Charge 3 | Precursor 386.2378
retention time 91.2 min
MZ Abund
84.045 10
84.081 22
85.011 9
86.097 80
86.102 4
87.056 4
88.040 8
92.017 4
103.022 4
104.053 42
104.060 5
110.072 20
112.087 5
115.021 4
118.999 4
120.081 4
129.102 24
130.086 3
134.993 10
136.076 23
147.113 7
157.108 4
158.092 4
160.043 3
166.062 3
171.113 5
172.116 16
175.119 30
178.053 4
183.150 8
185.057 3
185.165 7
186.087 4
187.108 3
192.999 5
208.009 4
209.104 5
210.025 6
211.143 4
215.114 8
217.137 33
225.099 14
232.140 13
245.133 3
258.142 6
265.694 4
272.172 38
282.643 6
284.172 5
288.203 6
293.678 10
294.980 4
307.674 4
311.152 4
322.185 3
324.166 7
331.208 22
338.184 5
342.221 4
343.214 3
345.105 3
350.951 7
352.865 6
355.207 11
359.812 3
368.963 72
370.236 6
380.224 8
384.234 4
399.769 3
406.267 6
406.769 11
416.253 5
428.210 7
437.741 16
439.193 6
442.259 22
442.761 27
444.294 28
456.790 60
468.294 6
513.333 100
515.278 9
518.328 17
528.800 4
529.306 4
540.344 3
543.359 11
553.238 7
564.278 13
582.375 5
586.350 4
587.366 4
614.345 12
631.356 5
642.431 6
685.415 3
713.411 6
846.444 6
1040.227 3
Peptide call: MLNRVVLVGR
Match probability: 0.99
Calculated monoisotopic mass: 1155.6910 Da; Error: +0.5 ppm; Matched intensity: 44%; Cleavages seen: 9 of 9; Neutral mass: 1155.692 Da; Order not fixed by the main ion series: none
Ions assigned:
- y1+ +R, 175.119
- y2+ +G, 232.140
- y3+ +V, 331.208
- y4+ +L, 444.294
- y5+ +V, 543.359
- y6+ +V, 642.431
- y7++ +R, 399.769
- y8++ +N, 456.790
- y9++ +L, 513.333
- b2+ +ML, 245.133
- b4+ +NR, 515.278
- b4++, 258.142
- b5+ +V, 614.345
- b5++, 307.674
- b6+ +V, 713.411
- y1-H2O+, 157.108
- y1-NH3+, 158.092
- y2-NH3+, 215.114
- a2+, 217.137
- a5+, 586.350
- a6+, 685.415
- int. LNR, 384.234
- immonium L/I, 86.097
- immonium N, 87.056
- immonium M, 104.053
- immonium R-NH3, 112.087

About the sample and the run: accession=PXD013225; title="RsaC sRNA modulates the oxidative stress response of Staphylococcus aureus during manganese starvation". Taxon: Staphylococcus aureus. Recorded for this sample: material: cytoplasmic proteins; method: label-free nanoLC-MS/MS. The protease used was trypsin.